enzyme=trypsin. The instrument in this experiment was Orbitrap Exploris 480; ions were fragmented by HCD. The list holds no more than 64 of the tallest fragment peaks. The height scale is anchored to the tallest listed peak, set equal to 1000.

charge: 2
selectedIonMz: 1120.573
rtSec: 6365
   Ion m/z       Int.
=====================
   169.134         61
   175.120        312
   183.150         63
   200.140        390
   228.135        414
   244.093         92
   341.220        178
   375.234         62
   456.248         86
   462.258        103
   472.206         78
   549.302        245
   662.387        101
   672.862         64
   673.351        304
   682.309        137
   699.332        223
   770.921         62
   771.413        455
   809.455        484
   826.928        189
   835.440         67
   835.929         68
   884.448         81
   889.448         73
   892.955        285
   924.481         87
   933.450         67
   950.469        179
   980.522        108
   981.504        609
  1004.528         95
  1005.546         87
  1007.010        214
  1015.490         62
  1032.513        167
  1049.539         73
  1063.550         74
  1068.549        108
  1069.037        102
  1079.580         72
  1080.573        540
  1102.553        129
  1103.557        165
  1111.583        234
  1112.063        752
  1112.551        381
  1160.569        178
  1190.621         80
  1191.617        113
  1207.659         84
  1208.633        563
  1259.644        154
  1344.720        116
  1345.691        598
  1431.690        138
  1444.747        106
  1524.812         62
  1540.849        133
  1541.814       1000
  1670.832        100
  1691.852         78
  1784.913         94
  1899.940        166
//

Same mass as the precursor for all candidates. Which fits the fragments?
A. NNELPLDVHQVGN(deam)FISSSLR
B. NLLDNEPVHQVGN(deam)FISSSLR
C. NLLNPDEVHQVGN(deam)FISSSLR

Option: B; peptide: NLLDNEPVHQVGN(deam)FISSSLR. b and y ion matches: 20 for A, 31 for B and 25 for C.

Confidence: 99%
Fragment matches:
ion	m/z
y1	175.12
a2	200.14
b2	228.14
internal-NE	244.09
b3	341.22
y3	375.23
b4	456.25
internal-LDNE	472.21
y5	549.30
y6	662.39
y12^2	673.35
b6-17	682.31
b6	699.33
y14^2	771.41
y7	809.46
y15-18^2	826.93
y15^2	835.93
y16-17^2	884.45
y16^2	892.96
y8	924.48
b17^2	933.45
y17^2	950.47
y9	981.50
y18^2	1007.01
b9-17	1015.49
b9	1032.51
y19^2	1063.55
y10	1080.57
parent-17^2	1112.06
b10	1160.57
y11-18	1190.62
y11-17	1191.62
y11	1208.63
b11	1259.64
y12	1345.69
b13	1431.69
y13	1444.75
y14	1541.81
b15	1691.85
y16	1784.91
y17	1899.94